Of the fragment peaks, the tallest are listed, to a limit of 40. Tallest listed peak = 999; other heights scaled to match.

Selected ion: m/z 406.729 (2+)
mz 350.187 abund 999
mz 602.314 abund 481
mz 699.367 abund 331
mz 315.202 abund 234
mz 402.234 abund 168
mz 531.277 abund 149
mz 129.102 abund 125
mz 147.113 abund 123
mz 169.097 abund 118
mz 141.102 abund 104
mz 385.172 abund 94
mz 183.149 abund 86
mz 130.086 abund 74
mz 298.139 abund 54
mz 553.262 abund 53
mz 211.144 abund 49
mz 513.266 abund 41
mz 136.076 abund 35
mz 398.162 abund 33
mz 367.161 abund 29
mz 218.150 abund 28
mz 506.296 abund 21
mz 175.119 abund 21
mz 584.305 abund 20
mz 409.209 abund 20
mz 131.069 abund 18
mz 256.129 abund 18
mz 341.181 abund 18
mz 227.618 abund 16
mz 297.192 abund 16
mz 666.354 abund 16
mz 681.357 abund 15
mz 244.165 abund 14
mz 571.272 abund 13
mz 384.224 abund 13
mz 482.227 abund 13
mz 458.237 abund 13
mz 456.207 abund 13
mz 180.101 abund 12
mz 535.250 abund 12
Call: LPAESPAK
Probability correct: 0.99
Explained intensity: 92%
Cleavages seen: 7 of 7
Source protein: Endoribonuclease Dicer (Dicer1, Q8R418)
Precursor neutral mass: 811.443 Da
Residues whose order the peaks leave open: none
Fragment assignments:
350.187,y7^2
602.314,y6
699.367,y7
315.202,y3
402.234,y4
531.277,y5
129.102,y1-H2O
147.113,y1
169.097,int(PA)
141.102,int(PA-CO)
385.172,int(PAES)
183.149,a2
130.086,y1-NH3
298.139,int(PAE)
553.262,int(PAESPA)
211.144,b2
513.266,y5-H2O
218.150,y2
584.305,y6-H2O
256.129,int(SPA)
341.181,y7-H2O^2
297.192,y3-H2O
681.357,y7-H2O
384.224,y4-H2O
482.227,int(PAESP)

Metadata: The sample material stems from Mus musculus. Experimental condition: material: testis lysate; time: 17-18 days postpartum; treatment: anti-DICER immunoprecipitation; extract: immunoprecipitate, on-bead trypsin digest. Proteolysis: trypsin. MS/MS on Q Exactive HF-X, fragmentation by HCD.